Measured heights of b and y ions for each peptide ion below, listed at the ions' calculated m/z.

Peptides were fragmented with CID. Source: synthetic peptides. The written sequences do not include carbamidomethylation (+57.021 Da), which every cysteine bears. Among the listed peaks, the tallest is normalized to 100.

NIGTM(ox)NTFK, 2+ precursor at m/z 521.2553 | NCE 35
<peaks>
1) 814.376|100% (y7)
2) 228.134|21% (b2)
3) 464.234|7% (y8^2)
4) 757.355|5% (y6)
5) 656.307|3% (y5)
6) 285.156|1% (b3)
7) 294.181|1% (y2)
8) 509.272|1% (y4)
9) 386.203|1% (b4)
10) 407.692|1% (y7^2)
11) 895.398|1% (b8)
12) 748.329|1% (b7)
13) 395.229|1% (y3)
14) 255.140|1% (y4^2)
15) 647.282|1% (b6)
16) 533.239|1% (b5)
17) 927.460|1% (y8)
18) 147.113|1% (y1)
19) 379.181|1% (y6^2)
</peaks>

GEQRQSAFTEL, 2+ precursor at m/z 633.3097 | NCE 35
<peaks>
1) 567.762|100% (b10^2)
2) 904.427|46% (b8)
3) 757.359|44% (b7)
4) 1005.475|29% (b9)
5) 509.261|24% (y4)
6) 540.278|18% (y9^2)
7) 580.298|15% (y5)
8) 686.322|15% (b6)
9) 362.192|12% (y3)
10) 599.290|11% (b5)
11) 471.231|9% (b4)
12) 261.145|9% (y2)
13) 503.241|8% (b9^2)
14) 795.388|8% (y7)
15) 951.489|5% (y8)
16) 667.330|5% (y6)
17) 604.799|3% (y10^2)
18) 476.248|3% (y8^2)
19) 1079.548|2% (y9)
20) 452.717|2% (b8^2)
21) 1134.517|2% (b10)
22) 315.130|1% (b3)
23) 379.183|1% (b7^2)
24) 300.148|1% (b5^2)
25) 187.071|1% (b2)
26) 343.664|1% (b6^2)
</peaks>

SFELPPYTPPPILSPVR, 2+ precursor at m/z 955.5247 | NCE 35
<peaks>
1) 717.411|100% (y13^2)
2) 975.599|29% (y9)
3) 935.451|23% (b8)
4) 1433.815|9% (y13)
5) 773.953|5% (y14^2)
6) 1076.646|4% (y10)
7) 1336.762|3% (y12)
8) 834.403|3% (b7)
9) 477.234|1% (b4)
10) 574.287|1% (b5)
11) 364.150|1% (b3)
12) 458.272|1% (y4)
13) 1226.609|1% (b11)
14) 488.303|1% (y9^2)
15) 1452.777|1% (b13)
16) 878.546|1% (y8)
17) 1735.931|1% (b16)
18) 1539.809|1% (b14)
19) 1339.693|1% (b12)
20) 668.885|1% (y12^2)
21) 838.475|1% (y15^2)
22) 571.356|1% (y5)
23) 371.240|1% (y3)
24) 1239.710|1% (y11)
25) 781.493|1% (y7)
26) 1032.504|1% (b9)
27) 1129.556|1% (b10)
28) 684.440|1% (y6)
29) 620.358|1% (y11^2)
30) 671.340|1% (b6)
31) 1546.899|1% (y14)
32) 439.777|1% (y8^2)
</peaks>

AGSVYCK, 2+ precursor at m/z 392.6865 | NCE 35
<peaks>
1) 470.207|100% (y3)
2) 656.307|41% (y5)
3) 328.657|33% (y5^2)
4) 569.275|21% (y4)
5) 315.166|19% (b4)
6) 216.098|14% (b3)
7) 638.260|13% (b6)
8) 713.329|12% (y6)
9) 129.066|12% (b2)
10) 307.143|8% (y2)
11) 147.113|8% (y1)
12) 357.168|5% (y6^2)
13) 478.230|4% (b5)
14) 285.141|1% (y4^2)
</peaks>

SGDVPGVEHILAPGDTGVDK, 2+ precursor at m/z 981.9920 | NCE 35
<peaks>
1) 1175.605|100% (b12)
2) 802.918|100% (y16^2)
3) 788.378|96% (y8)
4) 852.452|71% (y17^2)
5) 972.500|41% (y10)
6) 859.416|40% (y9)
7) 1104.568|38% (b11)
8) 1444.707|30% (b15)
9) 519.277|26% (y5)
10) 1604.828|20% (y16)
11) 1351.685|20% (y13)
12) 1222.643|20% (y12)
13) 1085.584|15% (y11)
14) 991.484|15% (b10)
15) 878.400|10% (b9)
16) 1701.844|5% (b18)
17) 909.965|5% (y18^2)
18) 1507.775|4% (y15)
19) 908.939|4% (b19^2)
20) 754.391|3% (y15^2)
21) 1816.871|3% (b19)
22) 634.304|3% (y6)
23) 741.341|3% (b8)
24) 691.326|3% (y7)
25) 612.299|2% (b7)
26) 851.426|2% (b18^2)
27) 513.230|2% (b6)
28) 418.230|2% (y4)
29) 1545.754|1% (b16)
30) 1450.754|1% (y14)
31) 1329.680|1% (b14)
32) 676.346|1% (y13^2)
33) 359.156|1% (b4)
34) 722.857|1% (b15^2)
35) 725.880|1% (y14^2)
36) 665.344|1% (b14^2)
37) 456.209|1% (b5)
38) 552.788|1% (b11^2)
39) 1602.776|1% (b17)
40) 611.825|1% (y12^2)
41) 1272.658|1% (b13)
42) 496.246|1% (b10^2)
43) 361.208|1% (y3)
44) 588.306|1% (b12^2)
45) 773.381|1% (b16^2)
46) 543.295|1% (y11^2)
</peaks>